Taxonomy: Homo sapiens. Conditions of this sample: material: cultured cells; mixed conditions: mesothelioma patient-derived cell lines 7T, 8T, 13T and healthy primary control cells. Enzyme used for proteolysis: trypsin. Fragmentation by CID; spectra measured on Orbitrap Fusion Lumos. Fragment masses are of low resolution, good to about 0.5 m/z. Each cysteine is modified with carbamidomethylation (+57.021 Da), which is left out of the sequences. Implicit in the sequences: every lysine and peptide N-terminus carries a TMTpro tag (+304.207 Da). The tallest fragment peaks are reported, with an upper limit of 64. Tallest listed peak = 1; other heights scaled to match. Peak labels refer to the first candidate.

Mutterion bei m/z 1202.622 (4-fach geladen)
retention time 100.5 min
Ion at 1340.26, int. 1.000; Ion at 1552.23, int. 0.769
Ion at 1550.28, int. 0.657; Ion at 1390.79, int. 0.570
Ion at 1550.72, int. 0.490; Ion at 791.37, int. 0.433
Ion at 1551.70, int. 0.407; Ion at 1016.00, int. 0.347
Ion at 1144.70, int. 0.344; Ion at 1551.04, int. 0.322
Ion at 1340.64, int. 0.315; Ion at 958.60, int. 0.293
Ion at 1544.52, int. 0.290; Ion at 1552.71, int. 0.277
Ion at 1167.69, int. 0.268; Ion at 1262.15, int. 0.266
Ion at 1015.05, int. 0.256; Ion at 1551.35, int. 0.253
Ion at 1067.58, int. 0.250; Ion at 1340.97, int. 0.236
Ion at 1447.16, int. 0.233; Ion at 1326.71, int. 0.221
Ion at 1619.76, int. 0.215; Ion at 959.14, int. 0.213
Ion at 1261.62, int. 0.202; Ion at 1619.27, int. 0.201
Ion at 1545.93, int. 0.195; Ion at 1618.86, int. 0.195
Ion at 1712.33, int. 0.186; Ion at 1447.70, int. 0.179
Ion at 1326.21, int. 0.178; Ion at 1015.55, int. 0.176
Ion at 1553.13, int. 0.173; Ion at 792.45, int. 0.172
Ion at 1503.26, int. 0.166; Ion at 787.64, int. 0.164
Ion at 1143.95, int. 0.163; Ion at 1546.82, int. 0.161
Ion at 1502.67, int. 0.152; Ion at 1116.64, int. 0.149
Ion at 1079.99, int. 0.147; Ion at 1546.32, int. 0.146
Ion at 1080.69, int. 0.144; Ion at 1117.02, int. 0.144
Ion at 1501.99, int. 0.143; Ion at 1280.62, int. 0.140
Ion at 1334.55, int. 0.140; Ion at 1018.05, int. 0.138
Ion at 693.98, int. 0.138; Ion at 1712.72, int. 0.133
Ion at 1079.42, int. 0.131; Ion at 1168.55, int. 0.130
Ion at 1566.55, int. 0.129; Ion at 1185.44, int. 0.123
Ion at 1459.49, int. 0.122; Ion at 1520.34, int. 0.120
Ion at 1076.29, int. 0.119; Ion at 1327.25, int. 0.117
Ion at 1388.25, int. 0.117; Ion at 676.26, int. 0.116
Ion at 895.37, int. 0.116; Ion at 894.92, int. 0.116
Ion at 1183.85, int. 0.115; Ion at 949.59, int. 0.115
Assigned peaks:
y6: 787.64
y14: 1545.93
y21^2+: 1116.64
y24^2+ +STT: 1261.62
y27^2+ +IEE: 1447.16
b3 +EEL: 676.26
b4 +D: 791.37
b6^2+ +KY: 693.98
b11^2+: 1015.05
y30^3+ or b12^2+: 1079.42
b4 iso1: 792.45
Top candidate: EELDKYWSQQIEESTTVVTTQSAEVGAAETTLTELRR
Assignment confidence: very likely, 90%
Molecular formula: C195[13C]14H338N50[15N]4O74; Explained intensity: 15%; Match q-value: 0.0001; Protein: Keratin, type I cytoskeletal 18 (KRT18, P05783); Neutral mass: 4806.459 Da; Order not shown by the fragments: E1-L3, K5-Y6, W7-Q10, S14-T16, V17-A23, E24-T31, L32-R37